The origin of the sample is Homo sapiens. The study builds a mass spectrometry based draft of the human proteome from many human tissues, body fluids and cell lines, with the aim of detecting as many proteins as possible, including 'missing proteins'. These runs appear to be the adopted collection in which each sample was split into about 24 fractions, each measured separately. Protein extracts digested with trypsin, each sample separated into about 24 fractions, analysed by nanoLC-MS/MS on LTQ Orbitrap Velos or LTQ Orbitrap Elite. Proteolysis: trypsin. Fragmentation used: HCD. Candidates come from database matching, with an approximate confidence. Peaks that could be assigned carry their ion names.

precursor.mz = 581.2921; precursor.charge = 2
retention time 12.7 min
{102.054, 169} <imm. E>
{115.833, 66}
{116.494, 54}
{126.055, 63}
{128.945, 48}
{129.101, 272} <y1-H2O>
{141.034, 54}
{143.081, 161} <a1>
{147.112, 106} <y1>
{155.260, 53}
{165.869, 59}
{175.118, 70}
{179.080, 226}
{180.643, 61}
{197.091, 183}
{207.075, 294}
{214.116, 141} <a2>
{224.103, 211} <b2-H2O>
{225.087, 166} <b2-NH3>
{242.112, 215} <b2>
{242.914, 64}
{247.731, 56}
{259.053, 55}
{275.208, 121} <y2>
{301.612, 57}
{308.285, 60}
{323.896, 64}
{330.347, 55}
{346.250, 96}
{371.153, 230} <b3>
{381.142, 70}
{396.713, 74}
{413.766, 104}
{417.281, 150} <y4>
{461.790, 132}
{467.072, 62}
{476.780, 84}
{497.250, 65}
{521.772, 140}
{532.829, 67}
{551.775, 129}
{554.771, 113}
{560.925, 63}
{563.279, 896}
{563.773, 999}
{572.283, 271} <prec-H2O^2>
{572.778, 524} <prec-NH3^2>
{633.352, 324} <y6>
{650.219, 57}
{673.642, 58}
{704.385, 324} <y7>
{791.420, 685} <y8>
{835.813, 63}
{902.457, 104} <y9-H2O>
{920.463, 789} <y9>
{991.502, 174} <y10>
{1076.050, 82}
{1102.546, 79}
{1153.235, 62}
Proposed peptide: (ac)-QAESASEAAKK
Chance of being right: 0.99
Lower-ranked matches: -
Molecular formula: C47H80N14O20
Mass error: +2.0 ppm
Matched intensity: 50%
Backbone bonds with an ion: 8 of 10
Organism: Homo sapiens
Observed mass: 1160.570 Da
Order not shown by the fragments: S6-E7